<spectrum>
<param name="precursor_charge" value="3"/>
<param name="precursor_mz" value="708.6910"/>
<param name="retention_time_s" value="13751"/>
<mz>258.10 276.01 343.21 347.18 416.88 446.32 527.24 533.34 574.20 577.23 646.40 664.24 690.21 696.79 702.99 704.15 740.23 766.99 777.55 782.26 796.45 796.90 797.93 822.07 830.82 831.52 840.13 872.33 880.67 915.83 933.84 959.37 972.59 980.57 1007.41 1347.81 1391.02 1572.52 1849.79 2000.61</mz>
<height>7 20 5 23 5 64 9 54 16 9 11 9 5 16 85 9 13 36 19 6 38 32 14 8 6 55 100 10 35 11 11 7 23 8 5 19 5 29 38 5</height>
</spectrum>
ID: EEGFEPIAVVFEMISVAEK
Estimated probability: 99%
Other contenders: none found
Calculated mass: 2123.0497 Da | Error: +0.7 ppm | Intensity explained: 76% | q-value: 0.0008 | Protein match: Rubrerythrin (rbr2, A0A975BWH1) | Position in protein: 111-129 | Protein's organism: Desulfonema magnum | Order not fixed by the main ion series: G3-F4, P6-V9, V10-E12, E18-K19
Explained peaks:
258.10,y2-H2O
276.01,y2
347.18,y3
446.32,y4
527.24,y9++ or b10-H2O++
533.34,y5
574.20,b5-H2O
577.23,y10++
646.40,y6
702.99,precursor-H2O+++
740.23,b13++
766.99,y14++
777.55,y7
796.45,b14++
830.82,b15-H2O++
831.52,y15++
840.13,b15++
880.67,b16-H2O++
915.83,b17-H2O++
933.84,y17++
972.59,b9
980.57,b18-H2O++
1347.81,b12

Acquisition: Organism: Desulfonema magnum str. Montpellier. The sample: material: cells; medium: butyrate; extract: whole-cell lysate, in-solution tryptic digest (shotgun). Digested with trypsin. The experiment used Bruker Daltonics amaZon series as its mass spectrometer. Expect fragment mass errors of up to 0.5 m/z.